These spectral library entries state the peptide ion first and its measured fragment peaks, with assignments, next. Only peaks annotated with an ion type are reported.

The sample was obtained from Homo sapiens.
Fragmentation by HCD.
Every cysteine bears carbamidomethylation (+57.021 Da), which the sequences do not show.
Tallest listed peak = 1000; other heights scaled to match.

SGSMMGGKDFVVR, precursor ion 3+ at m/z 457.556
```
mass 104.053; rel_int 528; annotation immonium M
mass 117.066; rel_int 412; annotation a2
mass 120.081; rel_int 323; annotation immonium F
mass 145.061; rel_int 553; annotation b2
mass 175.119; rel_int 551; annotation y1
mass 186.123; rel_int 123; annotation internal GK
mass 191.085; rel_int 272; annotation internal SM-CO
mass 214.082; rel_int 109; annotation b3-H2O
mass 219.080; rel_int 167; annotation internal SM
mass 232.093; rel_int 290; annotation b3
mass 274.187; rel_int 217; annotation y2
mass 373.255; rel_int 211; annotation y3
mass 410.736; rel_int 125; annotation y7²⁺
mass 439.247; rel_int 621; annotation y8²⁺
mass 504.768; rel_int 1000; annotation y9²⁺
mass 520.324; rel_int 431; annotation y4
mass 570.288; rel_int 293; annotation y10²⁺
mass 613.804; rel_int 352; annotation y11²⁺
mass 633.309; rel_int 191; annotation y12-H2O²⁺
mass 635.350; rel_int 609; annotation y5
mass 642.312; rel_int 348; annotation y12²⁺
mass 820.464; rel_int 197; annotation y7
mass 877.486; rel_int 976; annotation y8
mass 1008.526; rel_int 385; annotation y9
```
Probability: 0.99

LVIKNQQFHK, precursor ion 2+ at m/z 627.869
```
mass 110.072; rel_int 368; annotation immonium H
mass 120.081; rel_int 86; annotation immonium F
mass 129.102; rel_int 1000; annotation y1-H2O
mass 130.087; rel_int 131; annotation y1-NH3
mass 147.113; rel_int 235; annotation y1
mass 185.165; rel_int 504; annotation a2
mass 213.160; rel_int 527; annotation b2
mass 242.186; rel_int 192; annotation internal IK
mass 284.172; rel_int 142; annotation y2
mass 465.252; rel_int 127; annotation y7²⁺
mass 521.794; rel_int 459; annotation y8²⁺
mass 571.328; rel_int 127; annotation y9²⁺
mass 619.360; rel_int 114; annotation p-NH3²⁺
mass 687.354; rel_int 85; annotation y5
mass 784.381; rel_int 104; annotation y6-NH3
mass 801.401; rel_int 602; annotation y6
mass 929.494; rel_int 428; annotation y7
mass 1042.581; rel_int 376; annotation y8
```
Probability: 0.99

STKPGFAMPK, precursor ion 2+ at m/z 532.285
```
mass 120.081; rel_int 48; annotation immonium F
mass 129.102; rel_int 1000; annotation y1-H2O
mass 130.086; rel_int 56; annotation y1-NH3
mass 147.113; rel_int 120; annotation y1
mass 161.092; rel_int 45; annotation a2
mass 189.087; rel_int 46; annotation b2
mass 226.154; rel_int 48; annotation y2-H2O
mass 244.165; rel_int 226; annotation y2
mass 302.149; rel_int 47; annotation internal PGF
mass 373.187; rel_int 119; annotation internal PGFA
mass 374.195; rel_int 43; annotation y7²⁺
mass 375.204; rel_int 46; annotation y3
mass 428.230; rel_int 82; annotation y4-H2O
mass 438.246; rel_int 99; annotation y8²⁺
mass 504.227; rel_int 171; annotation internal PGFAM
mass 650.333; rel_int 46; annotation y6
mass 747.386; rel_int 694; annotation y7
mass 820.404; rel_int 49; annotation b8
mass 875.480; rel_int 59; annotation y8
```
Probability: 0.99